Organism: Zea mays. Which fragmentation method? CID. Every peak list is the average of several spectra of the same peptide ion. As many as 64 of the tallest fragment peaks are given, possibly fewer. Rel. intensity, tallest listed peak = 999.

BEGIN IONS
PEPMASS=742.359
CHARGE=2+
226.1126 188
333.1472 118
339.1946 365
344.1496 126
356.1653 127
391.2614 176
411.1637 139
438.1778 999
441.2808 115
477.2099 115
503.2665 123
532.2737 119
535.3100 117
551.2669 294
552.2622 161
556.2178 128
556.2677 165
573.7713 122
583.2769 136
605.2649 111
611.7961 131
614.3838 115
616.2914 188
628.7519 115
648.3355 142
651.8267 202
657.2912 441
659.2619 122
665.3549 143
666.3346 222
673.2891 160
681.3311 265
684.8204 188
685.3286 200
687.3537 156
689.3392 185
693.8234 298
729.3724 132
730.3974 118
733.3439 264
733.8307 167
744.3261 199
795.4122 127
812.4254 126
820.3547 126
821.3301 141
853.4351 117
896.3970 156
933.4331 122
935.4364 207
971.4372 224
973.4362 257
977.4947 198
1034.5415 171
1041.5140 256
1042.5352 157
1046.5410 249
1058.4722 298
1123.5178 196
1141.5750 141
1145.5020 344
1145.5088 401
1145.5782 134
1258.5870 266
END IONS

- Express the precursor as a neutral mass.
  1482.703 Da, i.e. (m/z − 1.00728) × 2.

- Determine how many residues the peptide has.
  It has 12 residues.

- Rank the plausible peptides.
  PQLSSC[Carbamidomethyl]FLIC[Carbamidomethyl]MK
Estimated probability: 0.99

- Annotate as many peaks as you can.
  b(2) = 226.1126, b(3) = 339.1946, y(3) = 438.1778, y(4) = 551.2669, y(4) iso1 = 552.2622, b(6) = 673.2891, y(11)-H2O++ = 684.8204, y(11)-H2O++ iso1 = 685.3286, y(11)++ = 693.8234, prec-H2O++ = 733.3439, prec-NH3++ = 733.8307, b(7) = 820.3547, b(8) = 933.4331, y(7) = 971.4372, b(9) = 1046.5410, y(8) = 1058.4722, y(9) = 1145.5088, y(10) = 1258.5870

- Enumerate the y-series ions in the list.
  y3, y4, y7, y8, y9, y10 and y11.

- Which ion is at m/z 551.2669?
  m/z 551.2669 is identified as y(4), representing the last 4 residues (ICMK), charge 1+.

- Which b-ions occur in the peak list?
  b2, b3, b6, b7, b8 and b9.